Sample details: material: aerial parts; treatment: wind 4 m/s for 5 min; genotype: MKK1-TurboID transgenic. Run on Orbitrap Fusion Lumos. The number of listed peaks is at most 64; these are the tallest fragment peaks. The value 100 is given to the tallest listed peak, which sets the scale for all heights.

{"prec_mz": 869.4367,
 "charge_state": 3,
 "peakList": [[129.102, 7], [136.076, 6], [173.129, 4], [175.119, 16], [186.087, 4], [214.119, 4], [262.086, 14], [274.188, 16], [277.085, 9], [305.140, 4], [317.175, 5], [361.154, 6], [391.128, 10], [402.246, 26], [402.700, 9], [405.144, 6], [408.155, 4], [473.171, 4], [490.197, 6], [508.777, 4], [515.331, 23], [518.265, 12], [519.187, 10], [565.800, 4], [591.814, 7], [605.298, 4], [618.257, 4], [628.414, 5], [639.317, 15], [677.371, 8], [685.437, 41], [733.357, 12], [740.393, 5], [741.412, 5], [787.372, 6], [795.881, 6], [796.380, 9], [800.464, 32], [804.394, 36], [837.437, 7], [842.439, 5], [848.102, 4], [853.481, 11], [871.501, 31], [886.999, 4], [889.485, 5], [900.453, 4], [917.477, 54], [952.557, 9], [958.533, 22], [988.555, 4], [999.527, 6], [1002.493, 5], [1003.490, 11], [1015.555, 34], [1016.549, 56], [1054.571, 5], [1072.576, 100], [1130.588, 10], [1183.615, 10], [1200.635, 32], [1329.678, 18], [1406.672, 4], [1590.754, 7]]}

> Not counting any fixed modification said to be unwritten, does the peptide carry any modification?
Yes, the peptide bears oxidation on M2 and oxidation on M11.

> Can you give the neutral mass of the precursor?
In daltons, 2605.288, from (m/z − 1.00728) × 3.

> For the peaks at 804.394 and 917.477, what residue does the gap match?
Measured gap 113.083 versus residue mass 113.084: a match to leucine or isoleucine (L/I).

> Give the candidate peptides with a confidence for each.
KM(+15.99)ELSQAIVNM(+15.99)EQGGSADGLLQVR [0.99]

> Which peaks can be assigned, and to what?
y1 (175.12), y2 (274.19), y3 (402.25), y4 (515.33), y5 (628.41), y6 (685.44), y7 (800.46), y8 (871.50), y9 (958.53), y10 (1015.56), y11 (1072.58), y12 (1200.64), y13 (1329.68), y15 (1590.75), y15^2 (795.88), b4 (518.27), b5 (605.30), b6 (733.36), b7 (804.39), b7^2 (402.70), b8 (917.48), b9 (1016.55), b9^2 (508.78), b10 (1130.59), b10^2 (565.80), b11^2 (639.32), b12 (1406.67), b14^2 (796.38), y11-H2O (1054.57), y12-NH3 (1183.62), y12-H2O^2 (591.81), b7-CH4SO (740.39), b7-NH3 (787.37), b8-CH4SO (853.48), b8-NH3 (900.45), b9-CH4SO (952.56), b9-NH3 (999.53), a8 (889.49), a9 (988.56), parent-CH4SO^3 (848.10), internal-QG (186.09), internal-VN (214.12), internal-NM(+15.99) (262.09), internal-M(+15.99)E (277.09), internal-VNM(+15.99) (361.15), internal-NM(+15.99)E (391.13), internal-M(+15.99)EQ (405.14), internal-VNM(+15.99)E (490.20), internal-NM(+15.99)EQ (519.19)